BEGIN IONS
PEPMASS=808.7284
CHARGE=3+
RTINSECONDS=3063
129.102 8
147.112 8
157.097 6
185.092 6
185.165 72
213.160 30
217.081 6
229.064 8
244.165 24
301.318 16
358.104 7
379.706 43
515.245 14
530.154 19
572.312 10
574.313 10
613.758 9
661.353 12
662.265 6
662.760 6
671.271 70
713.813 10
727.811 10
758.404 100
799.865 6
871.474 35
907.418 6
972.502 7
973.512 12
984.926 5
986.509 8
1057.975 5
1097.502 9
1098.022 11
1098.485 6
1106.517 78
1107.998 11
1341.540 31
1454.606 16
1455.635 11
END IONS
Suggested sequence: IVPSYRTQSSSCEDLPSTTQPK
Assignment confidence: probable
Close rivals: -
Molecular formula: C102H166N28O38S
Explained intensity: 61%
Bonds covered: 9 of 21
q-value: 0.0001
From protein: Isoform 3 of Peripheral plasma membrane protein CASK (Cask, O70589-3)
Organism: Mus musculus
Order taken from the database: I1-V2, S4-E13, T18-Q20
Matched peaks: 147.112 [y1] | 244.165 [y2] | 574.313 [y5] | 661.353 [y6] | 758.404 [y7] | 379.706 [y7²⁺] | 871.474 [y8] | 986.509 [y9] | 1057.975 [y19²⁺] | 1106.517 [y20²⁺] | 213.160 [b2] | 129.102 [y1-H2O] | 1097.502 [y20-H2O²⁺] | 185.165 [a2] | 157.097 [internal-PS-CO] | 185.092 [internal-PS] | 515.245 [internal-PSTTQ]

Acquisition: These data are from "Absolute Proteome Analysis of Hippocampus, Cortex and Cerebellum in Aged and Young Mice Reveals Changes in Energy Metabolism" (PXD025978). Taxonomy: Mus musculus. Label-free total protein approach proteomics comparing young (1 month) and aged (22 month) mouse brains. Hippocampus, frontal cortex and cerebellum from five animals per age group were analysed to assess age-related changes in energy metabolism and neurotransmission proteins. Sample conditions: strain: C57BL/10J; extract: SDS lysate, MED FASP LysC and trypsin digest. Protease for the digest: trypsin. Acquired on Q Exactive HF with HCD.